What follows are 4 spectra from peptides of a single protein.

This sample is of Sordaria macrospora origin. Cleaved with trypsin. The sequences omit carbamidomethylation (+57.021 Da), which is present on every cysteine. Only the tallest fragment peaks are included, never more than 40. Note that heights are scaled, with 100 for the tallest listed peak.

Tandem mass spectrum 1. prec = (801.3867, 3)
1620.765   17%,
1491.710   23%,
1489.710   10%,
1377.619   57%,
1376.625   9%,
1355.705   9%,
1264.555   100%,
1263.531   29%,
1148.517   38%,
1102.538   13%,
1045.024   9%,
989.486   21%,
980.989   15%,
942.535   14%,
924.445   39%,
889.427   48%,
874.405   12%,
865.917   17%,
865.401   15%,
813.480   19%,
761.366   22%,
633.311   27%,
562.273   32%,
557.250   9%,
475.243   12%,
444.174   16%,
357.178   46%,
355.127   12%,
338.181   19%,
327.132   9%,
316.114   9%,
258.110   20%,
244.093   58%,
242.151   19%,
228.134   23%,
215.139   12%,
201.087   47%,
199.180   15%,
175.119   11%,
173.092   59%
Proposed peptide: AEDGALVQELLDCVQQASHYR
Probability: 0.99
Peak identities:
mz,ion
173.092,a2
175.119,y1
201.087,b2
228.134,internal-VQ
242.151,internal-GAL
244.093,internal-DGA
258.110,internal-QE
316.114,b3
338.181,y2
355.127,b4-H2O
357.178,internal-VQE
444.174,b5
475.243,y3
557.250,b6
562.273,y4
633.311,y5
761.366,y6
865.401,y14-NH3++
889.427,y7
1148.517,y9
1263.531,y10
1376.625,y11
1489.710,y12

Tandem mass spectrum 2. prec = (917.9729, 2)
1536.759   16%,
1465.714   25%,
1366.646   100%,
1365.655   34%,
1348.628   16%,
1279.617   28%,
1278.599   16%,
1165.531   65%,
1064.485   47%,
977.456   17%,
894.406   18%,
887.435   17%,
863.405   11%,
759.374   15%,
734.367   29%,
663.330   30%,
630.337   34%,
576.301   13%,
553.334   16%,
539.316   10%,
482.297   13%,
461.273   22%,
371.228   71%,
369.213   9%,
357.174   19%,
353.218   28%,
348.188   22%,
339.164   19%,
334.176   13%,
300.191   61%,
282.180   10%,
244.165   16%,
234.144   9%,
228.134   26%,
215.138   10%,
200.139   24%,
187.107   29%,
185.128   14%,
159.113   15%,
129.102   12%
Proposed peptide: SVIAVSLTSNEASDLNSK
Probability: 0.99
Peak identities:
mz,ion
129.102,y1-H2O
159.113,a2
185.128,internal-IA
187.107,b2
200.139,internal-LN-CO
215.138,internal-LT
228.134,internal-LN
234.144,y2
282.180,b3-H2O
300.191,b3
348.188,y3
353.218,b4-H2O
371.228,b4
461.273,y4
539.316,b6-H2O
576.301,y5
663.330,y6
734.367,y7
759.374,y15-H2O++
863.405,y8
977.456,y9
1064.485,y10
1165.531,y11
1348.628,y13-NH3
1365.655,y13

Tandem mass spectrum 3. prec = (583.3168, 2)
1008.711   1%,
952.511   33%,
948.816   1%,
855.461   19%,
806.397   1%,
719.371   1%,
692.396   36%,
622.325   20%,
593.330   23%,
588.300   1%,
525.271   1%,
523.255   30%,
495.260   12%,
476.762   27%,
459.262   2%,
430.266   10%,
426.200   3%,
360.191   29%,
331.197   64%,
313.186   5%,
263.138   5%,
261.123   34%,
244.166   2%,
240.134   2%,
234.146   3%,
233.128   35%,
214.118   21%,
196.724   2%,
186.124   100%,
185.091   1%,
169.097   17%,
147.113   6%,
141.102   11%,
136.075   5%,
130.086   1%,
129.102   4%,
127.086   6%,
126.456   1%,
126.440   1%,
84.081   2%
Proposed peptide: NVPYVYVPSK
Probability: 0.99
Peak identities:
mz,ion
84.081,immonium K-NH3
129.102,y1-H2O
130.086,y1-NH3
136.075,immonium Y
147.113,y1
185.091,internal-PS
186.124,a2
214.118,b2
233.128,internal-PY-CO
234.146,y2
261.123,internal-PY
263.138,internal-YV
313.186,y3-H2O
331.197,y3
360.191,internal-VPY
426.200,internal-YVY
430.266,y4
459.262,internal-VPYV
476.762,y8++
523.255,internal-PYVY
525.271,internal-YVYV
593.330,y5
622.325,internal-PYVYV
692.396,y6
855.461,y7
952.511,y8

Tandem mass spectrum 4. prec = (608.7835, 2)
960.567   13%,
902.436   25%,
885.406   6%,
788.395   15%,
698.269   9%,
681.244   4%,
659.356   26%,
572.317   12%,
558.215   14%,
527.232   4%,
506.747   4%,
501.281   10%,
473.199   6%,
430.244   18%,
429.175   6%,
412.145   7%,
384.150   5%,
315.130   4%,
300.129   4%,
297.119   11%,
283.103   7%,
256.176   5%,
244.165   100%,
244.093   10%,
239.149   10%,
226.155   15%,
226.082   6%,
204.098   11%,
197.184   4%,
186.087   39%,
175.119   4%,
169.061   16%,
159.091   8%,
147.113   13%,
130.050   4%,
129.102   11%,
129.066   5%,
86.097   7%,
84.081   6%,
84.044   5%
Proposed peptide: [Acetyl]-SGQNESAAWPK
Probability: 0.99
Peak identities:
mz,ion
84.044,immonium E-H2O
84.081,immonium K-NH3
129.102,y1-H2O
130.050,b1
147.113,y1
159.091,immonium W
169.061,b2-H2O
186.087,internal-GQ
226.082,internal-NE-H2O
226.155,y2-H2O
244.093,internal-NE
244.165,y2
297.119,b3-H2O
300.129,internal-GQN
315.130,b3
412.145,b4-NH3
429.175,b4
430.244,y3
501.281,y4
506.747,y9-H2O++
558.215,b5
572.317,y5
659.356,y6
698.269,b7-H2O
788.395,y7
885.406,y8-NH3
902.436,y8

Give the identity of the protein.
H/ACA ribonucleoprotein complex subunit 2 (SMACR_04021, A0A8S8ZRG9).

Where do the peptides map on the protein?
SGQNESAAWPK (2-12), AEDGALVQELLDCVQQASHYR (13-33), NVPYVYVPSK (77-86), SVIAVSLTSNEASDLNSK (98-115).

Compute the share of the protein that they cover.
47% coverage, from 60 of 128 residues.